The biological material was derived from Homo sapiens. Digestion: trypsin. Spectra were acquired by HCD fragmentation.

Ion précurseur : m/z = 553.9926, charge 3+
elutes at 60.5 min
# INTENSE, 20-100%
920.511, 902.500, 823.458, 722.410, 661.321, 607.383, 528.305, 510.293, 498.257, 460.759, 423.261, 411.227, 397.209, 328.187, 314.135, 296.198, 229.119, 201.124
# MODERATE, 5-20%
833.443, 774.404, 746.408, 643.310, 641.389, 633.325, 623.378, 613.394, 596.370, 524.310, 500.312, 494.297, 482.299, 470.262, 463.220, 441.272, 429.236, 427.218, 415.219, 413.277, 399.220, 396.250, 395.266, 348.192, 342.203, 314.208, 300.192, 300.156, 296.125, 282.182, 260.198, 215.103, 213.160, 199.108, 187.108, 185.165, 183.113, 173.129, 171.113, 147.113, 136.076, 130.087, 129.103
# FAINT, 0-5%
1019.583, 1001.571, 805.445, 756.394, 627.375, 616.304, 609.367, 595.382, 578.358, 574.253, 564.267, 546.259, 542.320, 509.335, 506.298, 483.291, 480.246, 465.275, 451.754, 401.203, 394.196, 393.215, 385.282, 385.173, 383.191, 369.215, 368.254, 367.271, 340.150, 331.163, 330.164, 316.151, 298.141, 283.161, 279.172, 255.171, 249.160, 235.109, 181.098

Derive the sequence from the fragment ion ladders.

The neutral mass is 1658.956 Da for the 3+ precursor at m/z 553.9926.

y series, read from the C-terminus, starting from water plus a proton (19.018):
y1 147.113: +128.095 = K
y2 260.198: +113.085 = L/I
y3 423.261: +163.063 = Y
y4 494.297: +71.036 = A
y5 607.383: +113.086 = L/I
y6 722.410: +115.027 = D
y7 823.458: +101.048 = T
y8 920.511: +97.053 = P
y9 1019.583: +99.072 = V
From the last y ion to the intact peptide (MH+): 640.38 = an unassigned stretch

Here is the b series, read from the N-terminus and starting from a proton (1.007):
b2 229.119: +228.112 = a gap consistent with D + L/I, or E + V, or M + P
b3 328.187: +99.068 = V
b4 441.272: +113.085 = L/I
b5 528.305: +87.033 = S
b6 641.389: +113.084 = L/I

Partial sequence: <gap 228.112>VLSLVPTDLAYLK. Leu and Ile weigh the same, so both are written L.

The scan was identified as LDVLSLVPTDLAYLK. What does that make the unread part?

228.112 Da is LD, whose residues add up to 228.111.
The peptide's calculated mass is 1658.949 Da.

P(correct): 0.99
Explained peaks: 147.113 is y(1), 260.198 is y(2), 423.261 is y(3), 494.297 is y(4), 607.383 is y(5), 722.410 is y(6), 823.458 is y(7), 920.511 is y(8), 460.759 is y(8)(2+), 1019.583 is y(9), 510.293 is y(9)(2+), 229.119 is b(2), 328.187 is b(3), 441.272 is b(4), 528.305 is b(5), 641.389 is b(6), 129.103 is y(1)-H2O, 130.087 is y(1)-NH3, 805.445 is y(7)-H2O, 902.500 is y(8)-H2O, 451.754 is y(8)-H2O(2+), 1001.571 is y(9)-H2O, 623.378 is b(6)-H2O, 201.124 is a(2), 300.192 is a(3), 413.277 is a(4), 500.312 is a(5), 613.394 is a(6), 171.113 is int PT-CO, 181.098 is int PT-H2O, 185.165 is int VL-CO, 187.108 is int DV-CO, 199.108 is int PT, 213.160 is int VL, 215.103 is int DV, 235.109 is int AY, 296.125 is int PTD-H2O, 296.198 is int LSL-H2O, 300.156 is int DLA, 314.135 is int PTD, 314.208 is int LSL, 348.192 is int LAY, 401.203 is int TDLA, 415.219 is int DVLS, 427.218 is int PTDL, 463.220 is int DLAY, 498.257 is int PTDLA, 661.321 is int PTDLAY, 136.076 is imm Y